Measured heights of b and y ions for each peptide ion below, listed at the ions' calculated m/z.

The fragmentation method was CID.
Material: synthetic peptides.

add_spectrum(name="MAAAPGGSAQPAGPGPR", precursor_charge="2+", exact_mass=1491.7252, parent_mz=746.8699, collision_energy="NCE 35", mz=[274.122,345.159,426.246,442.212,483.267,499.233,554.305,556.255,574.794,610.313,643.287,645.831,651.357,714.324,779.416,842.383,850.453,937.485,994.506,1010.472,1051.528,1067.494,1148.581,1318.621], intensity=[9,10,3,1,6,2,1,2,100,18,3,5,29,5,7,19,6,3,4,4,4,3,64,1], label=["b3","b4","y4","b5","y5","b6","y6","b7","y13++","y14++","b8","y15++","y7","b9","y8","b10","y9","y10","y11","b12","y12","b13","y13","b16"])

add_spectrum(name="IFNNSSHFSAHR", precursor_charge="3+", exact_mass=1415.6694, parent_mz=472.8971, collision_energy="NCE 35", mz=[261.160,421.207,464.723,521.744,578.766,617.315,652.300], intensity=[7,2,3,6,100,1,47], label=["b2","y7++","y8++","y9++","y10++","y5","y11++"])

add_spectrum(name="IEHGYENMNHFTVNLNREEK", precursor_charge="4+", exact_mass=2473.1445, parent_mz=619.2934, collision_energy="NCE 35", mz=[243.134,276.155,380.193,462.909,491.879,501.272,544.727,551.796,561.299,582.618,600.278,625.330,675.342,679.986,686.791,690.659,693.860,698.994,729.320,733.673,737.314,744.680,750.881,776.687,787.694,788.426,816.402,843.363,873.423,902.469,937.944,974.404,1019.476,1047.987,1088.447], intensity=[4,25,6,6,4,3,3,9,4,17,6,6,3,9,3,4,14,49,10,49,4,100,10,16,4,4,3,4,6,3,4,4,1,4,3], label=["b2","y2","b3","y11+++","b12+++","y8++","b9++","y9++","y4","y14+++","b5","y10++","y5","y16+++","b11++","b17+++","y11++","y17+++","b6","b18+++","b12++","y18+++","y12++","b19+++","y19+++","y6","y13++","b7","y14++","y7","y15++","b8","y16++","y17++","b9"])

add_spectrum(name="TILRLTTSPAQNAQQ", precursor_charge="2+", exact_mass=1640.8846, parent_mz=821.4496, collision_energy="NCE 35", mz=[275.135,346.172,460.215,484.324,588.274,597.408,648.867,657.842,659.311,684.386,698.456,714.384,748.415,756.363,799.504,843.396,886.536,944.443,1045.491,1054.625,1158.575,1182.684,1296.727,1314.676,1367.764,1495.823], intensity=[3,2,4,7,5,10,3,2,2,14,18,14,28,85,38,31,100,12,8,15,5,21,8,2,17,6], label=["y2","y3","y4","b4","y5","b5","b12++","y12++","y6","b13++","b6","y13++","b14++","y7","b7","y8","b8","y9","y10","b10","y11","b11","b12","y12","b13","b14"])

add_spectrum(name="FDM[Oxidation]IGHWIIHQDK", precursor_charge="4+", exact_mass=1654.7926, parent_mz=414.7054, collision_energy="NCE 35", mz=[147.113,263.103,264.132,320.674,359.155,377.216,378.533,390.198,422.874,465.561,470.256,503.903,508.737,527.257,538.785,567.296,623.838,633.808,640.341], intensity=[1,8,2,1,6,2,5,3,1,29,9,100,2,4,3,11,7,1,3], label=["y1","b2","y4++","y5++","b6++","y6++","y9+++","y3","b10+++","b11+++","y7++","b12+++","b8++","y4","y8++","y9++","y10++","b10++","y5"])